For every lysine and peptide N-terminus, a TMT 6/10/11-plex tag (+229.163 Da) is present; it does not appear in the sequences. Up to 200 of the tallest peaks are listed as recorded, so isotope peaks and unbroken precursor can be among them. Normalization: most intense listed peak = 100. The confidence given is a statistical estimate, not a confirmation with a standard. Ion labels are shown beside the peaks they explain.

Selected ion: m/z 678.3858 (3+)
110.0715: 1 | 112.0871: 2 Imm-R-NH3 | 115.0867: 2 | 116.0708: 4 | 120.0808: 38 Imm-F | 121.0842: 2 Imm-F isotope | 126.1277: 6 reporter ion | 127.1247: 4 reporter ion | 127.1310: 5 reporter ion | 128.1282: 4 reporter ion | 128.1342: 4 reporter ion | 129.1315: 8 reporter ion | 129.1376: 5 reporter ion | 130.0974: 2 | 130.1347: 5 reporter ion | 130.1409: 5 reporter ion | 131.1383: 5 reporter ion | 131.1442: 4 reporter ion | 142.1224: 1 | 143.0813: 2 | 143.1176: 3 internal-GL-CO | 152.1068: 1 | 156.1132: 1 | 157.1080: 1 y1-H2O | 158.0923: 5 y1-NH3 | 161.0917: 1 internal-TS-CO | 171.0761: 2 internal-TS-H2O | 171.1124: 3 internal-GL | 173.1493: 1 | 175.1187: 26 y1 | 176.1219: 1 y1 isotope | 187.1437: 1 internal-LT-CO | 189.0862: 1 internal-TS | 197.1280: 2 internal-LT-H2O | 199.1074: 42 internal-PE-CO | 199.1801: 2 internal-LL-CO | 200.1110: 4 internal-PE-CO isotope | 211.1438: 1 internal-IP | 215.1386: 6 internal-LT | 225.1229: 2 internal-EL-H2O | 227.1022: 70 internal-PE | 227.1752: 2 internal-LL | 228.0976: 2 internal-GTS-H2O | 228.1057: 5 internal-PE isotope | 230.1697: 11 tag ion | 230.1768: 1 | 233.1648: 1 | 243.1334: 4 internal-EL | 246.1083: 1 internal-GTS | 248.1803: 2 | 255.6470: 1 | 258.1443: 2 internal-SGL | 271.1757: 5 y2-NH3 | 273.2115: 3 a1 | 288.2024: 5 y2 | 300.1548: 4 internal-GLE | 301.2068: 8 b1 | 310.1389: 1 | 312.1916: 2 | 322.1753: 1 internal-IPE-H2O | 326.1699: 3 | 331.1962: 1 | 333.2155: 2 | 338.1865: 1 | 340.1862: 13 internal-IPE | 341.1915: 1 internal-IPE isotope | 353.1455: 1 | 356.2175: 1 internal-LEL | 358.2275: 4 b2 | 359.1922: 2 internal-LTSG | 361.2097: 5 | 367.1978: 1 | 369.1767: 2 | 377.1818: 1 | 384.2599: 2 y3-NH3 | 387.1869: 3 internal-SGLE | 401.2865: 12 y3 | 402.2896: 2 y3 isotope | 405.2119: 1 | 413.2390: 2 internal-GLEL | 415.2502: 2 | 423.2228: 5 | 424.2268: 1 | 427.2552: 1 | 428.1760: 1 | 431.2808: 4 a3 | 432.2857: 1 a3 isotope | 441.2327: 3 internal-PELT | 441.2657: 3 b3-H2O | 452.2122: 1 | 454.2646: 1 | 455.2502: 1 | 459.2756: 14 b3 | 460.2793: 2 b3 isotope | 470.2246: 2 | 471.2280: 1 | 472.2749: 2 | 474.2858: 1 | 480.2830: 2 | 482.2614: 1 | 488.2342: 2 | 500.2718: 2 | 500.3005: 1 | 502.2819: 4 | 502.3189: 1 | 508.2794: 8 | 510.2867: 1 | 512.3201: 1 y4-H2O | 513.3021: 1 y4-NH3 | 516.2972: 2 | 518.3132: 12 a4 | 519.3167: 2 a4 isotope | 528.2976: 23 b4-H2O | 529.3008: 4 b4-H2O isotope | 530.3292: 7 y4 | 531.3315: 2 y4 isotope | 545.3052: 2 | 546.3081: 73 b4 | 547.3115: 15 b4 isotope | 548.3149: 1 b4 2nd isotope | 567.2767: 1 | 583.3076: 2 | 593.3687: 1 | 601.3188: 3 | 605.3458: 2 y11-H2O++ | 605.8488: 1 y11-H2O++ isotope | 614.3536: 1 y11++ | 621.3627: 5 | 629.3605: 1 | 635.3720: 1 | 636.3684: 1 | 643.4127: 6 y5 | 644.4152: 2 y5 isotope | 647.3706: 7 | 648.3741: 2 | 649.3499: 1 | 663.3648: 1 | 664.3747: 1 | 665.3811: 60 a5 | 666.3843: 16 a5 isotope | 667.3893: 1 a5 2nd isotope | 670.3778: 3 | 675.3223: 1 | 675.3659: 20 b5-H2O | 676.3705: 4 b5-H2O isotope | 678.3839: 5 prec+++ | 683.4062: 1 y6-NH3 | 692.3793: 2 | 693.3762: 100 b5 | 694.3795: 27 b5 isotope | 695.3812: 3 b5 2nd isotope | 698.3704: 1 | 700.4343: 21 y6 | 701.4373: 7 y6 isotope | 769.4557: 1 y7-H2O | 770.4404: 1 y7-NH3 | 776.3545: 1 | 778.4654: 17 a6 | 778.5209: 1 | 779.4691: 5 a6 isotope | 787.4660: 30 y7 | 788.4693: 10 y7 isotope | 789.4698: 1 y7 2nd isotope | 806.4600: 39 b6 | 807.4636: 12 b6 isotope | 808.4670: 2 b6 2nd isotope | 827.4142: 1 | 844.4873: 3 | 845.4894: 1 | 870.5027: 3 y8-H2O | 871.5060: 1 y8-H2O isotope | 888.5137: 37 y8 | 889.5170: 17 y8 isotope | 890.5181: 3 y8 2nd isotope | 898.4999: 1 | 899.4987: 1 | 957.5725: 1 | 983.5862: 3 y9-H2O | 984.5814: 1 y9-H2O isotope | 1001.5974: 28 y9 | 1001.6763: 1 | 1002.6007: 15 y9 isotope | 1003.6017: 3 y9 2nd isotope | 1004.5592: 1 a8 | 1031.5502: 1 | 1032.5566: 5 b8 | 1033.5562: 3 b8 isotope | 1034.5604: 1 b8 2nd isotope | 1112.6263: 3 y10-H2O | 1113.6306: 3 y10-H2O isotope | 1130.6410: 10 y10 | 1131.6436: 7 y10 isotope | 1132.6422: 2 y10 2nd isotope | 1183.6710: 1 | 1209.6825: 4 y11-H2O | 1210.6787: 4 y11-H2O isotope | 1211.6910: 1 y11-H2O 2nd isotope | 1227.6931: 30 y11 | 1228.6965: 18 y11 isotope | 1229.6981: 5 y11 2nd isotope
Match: AGTSFIPELTSGLELLR - high
PTMs: only the fixed ones | Matched intensity: 90% | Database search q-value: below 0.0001 | From protein: Myozenin 3 (MYOZ3, F7CA91) | Residues: 237-253 | Taxon: Equus caballus | Measured neutral mass: 2032.136 Da | Order not shown by the fragments: none

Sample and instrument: Sample species: Equus caballus. Recorded for this sample: strain: Thoroughbred; material: gluteus medius muscle; mixed groups: 5 RER-susceptible and 5 control horses in one TMT11 multiplex. Protein cleavage by trypsin. Acquisition was done on Q Exactive HF.